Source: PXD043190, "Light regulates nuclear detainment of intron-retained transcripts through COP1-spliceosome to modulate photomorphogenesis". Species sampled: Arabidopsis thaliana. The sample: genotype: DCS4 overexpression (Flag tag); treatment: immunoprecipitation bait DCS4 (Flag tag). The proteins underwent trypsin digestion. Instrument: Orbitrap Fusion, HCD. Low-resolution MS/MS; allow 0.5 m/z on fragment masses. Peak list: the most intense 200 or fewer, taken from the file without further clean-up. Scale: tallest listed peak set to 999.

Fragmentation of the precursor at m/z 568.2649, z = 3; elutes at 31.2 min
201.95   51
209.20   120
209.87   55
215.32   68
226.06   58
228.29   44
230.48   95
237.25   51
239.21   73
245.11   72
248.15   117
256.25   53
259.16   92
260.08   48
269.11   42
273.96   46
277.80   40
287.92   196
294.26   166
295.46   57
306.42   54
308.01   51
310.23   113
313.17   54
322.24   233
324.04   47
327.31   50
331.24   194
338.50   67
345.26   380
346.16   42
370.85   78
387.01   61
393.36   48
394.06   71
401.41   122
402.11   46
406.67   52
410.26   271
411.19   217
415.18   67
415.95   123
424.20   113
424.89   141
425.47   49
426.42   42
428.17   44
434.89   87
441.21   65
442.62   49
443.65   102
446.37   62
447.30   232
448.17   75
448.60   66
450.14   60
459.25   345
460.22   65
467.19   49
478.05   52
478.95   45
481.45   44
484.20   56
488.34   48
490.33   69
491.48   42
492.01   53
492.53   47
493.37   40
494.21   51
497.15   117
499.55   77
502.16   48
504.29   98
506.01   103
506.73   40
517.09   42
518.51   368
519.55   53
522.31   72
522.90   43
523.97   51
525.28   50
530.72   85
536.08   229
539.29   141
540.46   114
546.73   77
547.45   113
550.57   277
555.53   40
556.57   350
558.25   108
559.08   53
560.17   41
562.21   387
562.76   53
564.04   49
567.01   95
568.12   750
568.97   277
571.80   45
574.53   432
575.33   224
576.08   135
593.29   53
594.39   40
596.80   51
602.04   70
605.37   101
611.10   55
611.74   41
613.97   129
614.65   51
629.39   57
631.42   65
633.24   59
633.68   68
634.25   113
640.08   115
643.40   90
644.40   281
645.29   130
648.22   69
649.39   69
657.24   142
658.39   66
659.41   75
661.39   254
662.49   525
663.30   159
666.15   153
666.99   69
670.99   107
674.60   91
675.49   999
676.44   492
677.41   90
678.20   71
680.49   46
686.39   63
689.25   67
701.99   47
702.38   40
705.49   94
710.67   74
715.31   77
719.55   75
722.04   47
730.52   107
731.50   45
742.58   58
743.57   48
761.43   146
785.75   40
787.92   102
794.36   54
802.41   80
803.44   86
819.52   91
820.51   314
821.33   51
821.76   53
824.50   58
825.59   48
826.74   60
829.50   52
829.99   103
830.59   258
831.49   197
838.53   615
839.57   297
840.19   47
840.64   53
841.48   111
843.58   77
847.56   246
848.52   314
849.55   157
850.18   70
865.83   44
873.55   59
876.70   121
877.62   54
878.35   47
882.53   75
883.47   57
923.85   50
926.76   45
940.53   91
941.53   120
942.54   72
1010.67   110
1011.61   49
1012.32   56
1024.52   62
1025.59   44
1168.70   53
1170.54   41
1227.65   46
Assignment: QPTHAGSWYTDNPTK (0.99)
Modifications: none
Molecular formula: C75H107N21O25
Calculated mass: 1701.7747 Da
Error: -1.1 ppm
Intensity explained: 23%
Cleavages seen: 10 of 14
Neutral mass: 1701.773 Da
Order not shown by the fragments: P2-A5, T14-K15
Interpreted peaks: 209.20: b2-NH3; 248.15: y2; 287.92: y5(2+) or b6-H2O(2+); 310.23: b3-NH3; 345.26: y3; 447.30: b4-NH3; 448.17: b4-NH3 isotope; 459.25: y4; 460.22: y4 isotope; 506.01: b9-H2O(2+); 556.57: y9(2+); 574.53: y5; 675.49: y6; 676.44: y6 isotope; 787.92: y14(2+); 838.53: y7; 839.57: y7 isotope; 1024.52: y8; 1025.59: y8 isotope; 1168.70: y10